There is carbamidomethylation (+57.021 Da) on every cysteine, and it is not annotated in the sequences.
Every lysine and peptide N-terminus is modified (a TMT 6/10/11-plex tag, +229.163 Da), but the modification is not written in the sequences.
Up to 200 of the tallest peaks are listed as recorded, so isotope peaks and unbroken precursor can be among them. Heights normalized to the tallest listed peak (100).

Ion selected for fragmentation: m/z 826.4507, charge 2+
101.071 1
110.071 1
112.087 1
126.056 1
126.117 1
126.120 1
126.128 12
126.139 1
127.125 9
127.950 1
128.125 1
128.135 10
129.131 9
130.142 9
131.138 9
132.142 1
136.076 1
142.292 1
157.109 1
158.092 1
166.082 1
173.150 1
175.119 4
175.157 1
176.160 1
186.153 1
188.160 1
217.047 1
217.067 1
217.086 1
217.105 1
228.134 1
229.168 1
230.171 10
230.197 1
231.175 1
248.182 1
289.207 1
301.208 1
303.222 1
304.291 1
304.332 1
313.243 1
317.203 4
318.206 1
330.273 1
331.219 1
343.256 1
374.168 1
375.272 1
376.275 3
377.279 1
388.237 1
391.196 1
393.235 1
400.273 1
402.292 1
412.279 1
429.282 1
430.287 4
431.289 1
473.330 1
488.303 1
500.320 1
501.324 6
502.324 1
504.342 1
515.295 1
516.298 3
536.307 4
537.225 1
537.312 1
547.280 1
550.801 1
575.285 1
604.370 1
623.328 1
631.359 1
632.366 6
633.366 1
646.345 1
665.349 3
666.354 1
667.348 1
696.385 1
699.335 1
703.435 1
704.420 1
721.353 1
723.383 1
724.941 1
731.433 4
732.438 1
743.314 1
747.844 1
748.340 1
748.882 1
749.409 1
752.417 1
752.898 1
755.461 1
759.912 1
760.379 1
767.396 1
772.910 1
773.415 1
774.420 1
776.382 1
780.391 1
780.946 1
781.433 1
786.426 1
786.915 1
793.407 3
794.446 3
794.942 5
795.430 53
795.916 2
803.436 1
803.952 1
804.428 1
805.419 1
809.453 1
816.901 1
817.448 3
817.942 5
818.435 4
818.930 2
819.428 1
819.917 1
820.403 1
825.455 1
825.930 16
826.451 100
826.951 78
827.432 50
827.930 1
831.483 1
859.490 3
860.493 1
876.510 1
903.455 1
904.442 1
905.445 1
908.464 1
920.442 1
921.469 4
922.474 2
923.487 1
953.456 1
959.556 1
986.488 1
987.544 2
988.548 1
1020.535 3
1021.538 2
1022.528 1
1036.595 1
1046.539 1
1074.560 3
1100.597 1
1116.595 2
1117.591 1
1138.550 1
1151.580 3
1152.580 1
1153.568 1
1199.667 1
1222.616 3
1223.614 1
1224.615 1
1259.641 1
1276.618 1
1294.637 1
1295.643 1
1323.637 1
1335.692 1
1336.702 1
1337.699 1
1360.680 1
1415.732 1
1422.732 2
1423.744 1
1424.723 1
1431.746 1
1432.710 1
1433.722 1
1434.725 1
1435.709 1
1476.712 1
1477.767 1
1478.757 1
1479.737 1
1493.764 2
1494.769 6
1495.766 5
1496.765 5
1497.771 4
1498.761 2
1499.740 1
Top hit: SLAMVQQECK
Certainty: near certain
Elemental formula: C64[13C]8H124N16[15N]2O21S2
Matched intensity: 60%
Bonds covered: 9 of 9
Protein: Afamin (Afm, P36953)
Residues: 408-417
Species: Rattus norvegicus
Measured neutral mass: 1650.887 Da
Stretches of unproven order: none
Assigned peaks: 101.07 -> Q immonium, 126.12 -> reporter, 126.12 -> reporter, 126.13 -> reporter, 127.13 -> reporter, 128.13 -> reporter, 128.14 -> reporter, 129.13 -> reporter, 130.14 -> reporter, 131.14 -> reporter, 132.14 -> reporter 13C, 230.17 -> cleaved tag, 231.18 -> cleaved tag 13C, 289.21 -> a1+, 317.20 -> b1+, 318.21 -> b1+ 13C, 376.28 -> y1+, 377.28 -> y1+ 13C, 402.29 -> a2+, 412.28 -> b2-H2O+, 430.29 -> b2+, 431.29 -> b2+ 13C, 473.33 -> a3+, 501.32 -> b3+, 502.32 -> b3+ 13C, 536.31 -> y2+, 537.31 -> y2+ 13C, 604.37 -> a4+, 632.37 -> b4+, 633.37 -> b4+ 13C, 665.35 -> y3+, 666.35 -> y3+ 13C, 703.44 -> a5+, 731.43 -> b5+, 732.44 -> b5+ 13C, 776.38 -> y4-NH3+, 793.41 -> y4+, 817.45 -> parent-H2O++, 817.94 -> parent-NH3++, 826.45 -> parent++, 826.95 -> parent++ 13C, 859.49 -> b6+, 860.49 -> b6+ 13C, 903.46 -> y5-H2O+, 904.44 -> y5-NH3+, 905.45 -> y5-NH3+ 13C, 921.47 -> y5+, 922.47 -> y5+ 13C, 959.56 -> a7+, 987.54 -> b7+, 988.55 -> b7+ 13C, 1020.54 -> y6+, 1021.54 -> y6+ 13C, 1116.60 -> b8+, 1117.59 -> b8+ 13C, 1151.58 -> y7+, 1152.58 -> y7+ 13C, 1222.62 -> y8+, 1223.61 -> y8+ 13C, 1224.62 -> y8+ 13C2, 1276.62 -> b9+, 1335.69 -> y9+, 1336.70 -> y9+ 13C, 1337.70 -> y9+ 13C2
Likely also present: TGQPM(ox)INLYTDR, 2+, precursor 827.43. Ions: 175.12 -> y1+, 388.24 -> b2+, 391.20 -> y3+, 516.30 -> b3+, 1100.60 -> b8+, 1138.55 -> y9+, 1323.64 -> y11+, 1479.74 -> b11+

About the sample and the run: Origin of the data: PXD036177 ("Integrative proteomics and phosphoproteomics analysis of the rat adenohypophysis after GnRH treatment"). Sample origin: Rattus norvegicus. Enzymatic digestion was performed using trypsin. Mass spectrometer Q Exactive HF, fragmentation HCD.